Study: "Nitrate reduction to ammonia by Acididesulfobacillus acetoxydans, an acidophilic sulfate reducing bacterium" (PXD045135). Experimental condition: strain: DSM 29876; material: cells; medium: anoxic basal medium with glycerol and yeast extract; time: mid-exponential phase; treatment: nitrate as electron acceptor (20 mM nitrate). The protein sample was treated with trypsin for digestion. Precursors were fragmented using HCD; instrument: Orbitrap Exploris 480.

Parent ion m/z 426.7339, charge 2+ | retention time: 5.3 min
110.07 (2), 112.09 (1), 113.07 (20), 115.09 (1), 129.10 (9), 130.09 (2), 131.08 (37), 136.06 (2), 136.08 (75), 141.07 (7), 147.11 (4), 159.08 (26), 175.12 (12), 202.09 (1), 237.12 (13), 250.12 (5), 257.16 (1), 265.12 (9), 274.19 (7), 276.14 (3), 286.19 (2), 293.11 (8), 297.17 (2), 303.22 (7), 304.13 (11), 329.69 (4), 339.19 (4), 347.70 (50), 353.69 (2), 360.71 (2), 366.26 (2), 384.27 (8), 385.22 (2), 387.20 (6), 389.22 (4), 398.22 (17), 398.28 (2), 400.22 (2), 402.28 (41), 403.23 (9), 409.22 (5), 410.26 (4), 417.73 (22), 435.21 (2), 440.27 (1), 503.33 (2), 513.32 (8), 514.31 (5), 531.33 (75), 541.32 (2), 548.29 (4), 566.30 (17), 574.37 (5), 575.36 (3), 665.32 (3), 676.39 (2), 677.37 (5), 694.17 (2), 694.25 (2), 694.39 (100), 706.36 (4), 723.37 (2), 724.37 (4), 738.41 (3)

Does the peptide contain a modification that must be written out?
Modifications to report: none.

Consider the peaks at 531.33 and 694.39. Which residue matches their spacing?
Difference 163.06, in line with tyrosine (Y) (residue mass 163.06).

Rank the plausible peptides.
#1 GTYEVRK: secure, 99%

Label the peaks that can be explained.
m/z 112.09: immonium R-NH3
m/z 129.10: y1-H2O
m/z 130.09: y1-NH3
m/z 131.08: a2
m/z 136.08: immonium Y
m/z 141.07: b2-H2O
m/z 147.11: y1
m/z 159.08: b2
m/z 237.12: internal-TY-CO
m/z 257.16: y4-H2O^2+
m/z 265.12: internal-TY
m/z 286.19: y2-NH3
m/z 293.11: internal-YE
m/z 303.22: y2
m/z 304.13: b3-H2O
m/z 339.19: y5-NH3^2+
m/z 347.70: y5^2+
m/z 384.27: y3-H2O
m/z 385.22: internal-EVR
m/z 389.22: y6-H2O^2+
m/z 398.22: y6^2+
m/z 402.28: y3
m/z 417.73: precursor-H2O^2+
m/z 513.32: y4-H2O
m/z 531.33: y4
m/z 548.29: internal-YEVR
m/z 676.39: y5-H2O
m/z 677.37: y5-NH3
m/z 694.39: y5

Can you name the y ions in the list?
y1, y2, y3, y4, y5 and y6.

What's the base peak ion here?
m/z 694.39 is due to y5, that is, the last 5 residues (YEVRK), charge 1+.

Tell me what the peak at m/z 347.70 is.
The m/z 347.70 peak is y5^2+, meaning the last 5 residues (YEVRK), charge 2+.

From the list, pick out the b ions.
b2.